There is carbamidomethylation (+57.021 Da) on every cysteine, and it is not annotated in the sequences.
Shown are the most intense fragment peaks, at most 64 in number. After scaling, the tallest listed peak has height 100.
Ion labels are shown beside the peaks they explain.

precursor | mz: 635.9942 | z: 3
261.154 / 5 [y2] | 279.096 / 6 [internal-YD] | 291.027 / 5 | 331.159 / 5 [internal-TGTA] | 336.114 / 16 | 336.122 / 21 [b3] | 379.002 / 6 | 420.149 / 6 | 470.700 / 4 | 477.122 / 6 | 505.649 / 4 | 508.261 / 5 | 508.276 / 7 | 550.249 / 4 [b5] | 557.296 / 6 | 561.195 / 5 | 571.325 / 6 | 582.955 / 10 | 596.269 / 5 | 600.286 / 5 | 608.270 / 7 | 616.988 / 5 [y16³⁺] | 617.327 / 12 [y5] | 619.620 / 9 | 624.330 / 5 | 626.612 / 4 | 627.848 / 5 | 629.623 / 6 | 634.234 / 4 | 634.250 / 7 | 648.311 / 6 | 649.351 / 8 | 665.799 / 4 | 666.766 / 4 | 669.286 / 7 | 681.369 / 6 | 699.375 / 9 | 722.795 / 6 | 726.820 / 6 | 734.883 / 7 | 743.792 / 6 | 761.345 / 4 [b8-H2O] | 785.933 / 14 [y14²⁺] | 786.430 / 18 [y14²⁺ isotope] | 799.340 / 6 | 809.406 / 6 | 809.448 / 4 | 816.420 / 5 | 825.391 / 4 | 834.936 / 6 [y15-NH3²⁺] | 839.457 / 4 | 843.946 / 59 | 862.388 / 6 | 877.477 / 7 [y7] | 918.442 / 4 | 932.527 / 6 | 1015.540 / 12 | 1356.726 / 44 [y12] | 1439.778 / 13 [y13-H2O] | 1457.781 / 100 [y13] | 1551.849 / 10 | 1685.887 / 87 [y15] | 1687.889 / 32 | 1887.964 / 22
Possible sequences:
1. GYDLTGTALHFINEINK (prob. 90%)
Mods: none | Formula: C86H132N22O27 | Theoretical neutral mass: 1904.9632 Da | Mass error: -1.3 ppm | Bonds covered: 8 of 16 | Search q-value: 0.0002 | Order not fixed by the main ion series: G6-H10, F11-I12, N13-I15, N16-K17

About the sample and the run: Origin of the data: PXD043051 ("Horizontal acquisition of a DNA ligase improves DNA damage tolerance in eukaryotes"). Organism(s): Adineta vaga. Sample conditions: material: whole animal soluble protein extract. The digestion used trypsin. For these measurements the instrument was timsTOF Pro.